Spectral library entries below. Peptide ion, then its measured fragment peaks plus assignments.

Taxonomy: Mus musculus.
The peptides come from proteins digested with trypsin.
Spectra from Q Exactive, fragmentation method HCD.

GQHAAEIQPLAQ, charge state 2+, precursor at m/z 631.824
92.121 10
93.196 8
101.071 9 imm Q
106.400 8
110.071 13 imm H
110.466 8
120.081 11
128.280 9
130.049 58 y1-17
130.086 9
138.777 9
145.999 9
147.076 75 y1
175.118 14
183.148 36 PL-28 internal
201.086 13 y2-17
209.102 14 HA internal
211.143 30 PL internal
211.356 8
218.112 100 y2
244.115 11
244.128 53
271.510 10
282.180 41 PLA internal
302.879 48
323.145 14 b3
339.201 9 IQP internal
394.181 22 b4
406.444 10
414.236 13
414.307 11
418.205 22 b8^2
428.249 33 y4
438.717 9
465.219 26 b5
466.730 14 b9^2
517.270 16
594.259 24 b6
687.037 16
707.342 26 b7
724.372 11
835.401 45 b8
1036.602 9
Match confidence: secure, 99%